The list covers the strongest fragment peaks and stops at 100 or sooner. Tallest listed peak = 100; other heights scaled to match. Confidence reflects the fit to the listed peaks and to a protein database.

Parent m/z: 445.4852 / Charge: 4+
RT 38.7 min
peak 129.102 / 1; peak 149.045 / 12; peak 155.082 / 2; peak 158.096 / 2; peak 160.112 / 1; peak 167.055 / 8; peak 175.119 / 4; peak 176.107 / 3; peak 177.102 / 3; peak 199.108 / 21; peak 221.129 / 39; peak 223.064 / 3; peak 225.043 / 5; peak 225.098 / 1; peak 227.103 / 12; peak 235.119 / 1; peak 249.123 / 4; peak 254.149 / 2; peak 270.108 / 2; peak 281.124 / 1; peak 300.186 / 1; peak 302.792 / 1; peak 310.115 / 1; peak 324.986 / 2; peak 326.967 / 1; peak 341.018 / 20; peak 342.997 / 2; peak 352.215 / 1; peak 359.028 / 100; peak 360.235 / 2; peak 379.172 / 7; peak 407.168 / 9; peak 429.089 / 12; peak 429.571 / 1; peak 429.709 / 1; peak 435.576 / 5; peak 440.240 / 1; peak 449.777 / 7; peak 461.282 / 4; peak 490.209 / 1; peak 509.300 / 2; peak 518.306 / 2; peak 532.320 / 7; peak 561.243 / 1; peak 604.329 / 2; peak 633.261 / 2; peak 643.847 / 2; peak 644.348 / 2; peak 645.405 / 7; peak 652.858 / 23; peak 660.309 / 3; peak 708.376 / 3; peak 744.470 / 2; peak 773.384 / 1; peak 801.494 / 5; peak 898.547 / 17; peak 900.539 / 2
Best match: TFPEPGDHPGVLATGKR [almost certain]
Modifications: none; Calculated mass: 1777.9111 Da; Precursor error: +0.3 ppm; Intensity explained: 40%; Cleavages seen: 12 of 16; From protein: Uridine-cytidine kinase 1 (Uck1, P52623); Protein's organism: Mus musculus
Assigned peaks:
175.12 → y1
221.13 → a2
249.12 → b2
254.15 → PGV internal
270.11 → PGD internal
300.19 → y9^3
310.12 → GDH internal
360.24 → y3
407.17 → PGDH internal
435.58 → y13^3
449.78 → y9^2
461.28 → y4
509.30 → y10-18^2
518.31 → y10^2
532.32 → y5
561.24 → PGDHPG internal
604.33 → y12^2
633.26 → PEPGDH internal
643.85 → y13-18^2
644.35 → y13-17^2
645.41 → y6
652.86 → y13^2
708.38 → y14-18^2
744.47 → y7
801.49 → y8
898.55 → y9

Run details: Sample origin: Mus musculus. NP40 lysis; anti-ARAF immunoprecipitation with protein-A magnetic beads; on-bead trypsin/LysC digestion; C18 StageTip desalting; nanoLC on a 50 cm C18 column; Q Exactive HF-X, data-dependent top-20 HCD, label-free. Sample details: strain: NRAS-mutated mouse melanoma cells; material: cultured melanoma cells; medium: HAM F-12 with 10% fetal bovine serum; extract: anti-ARAF immunoprecipitation, on-bead tryptic digest. Peptides were generated by digestion with trypsin. How were the spectra acquired? On Q Exactive HF-X, using HCD.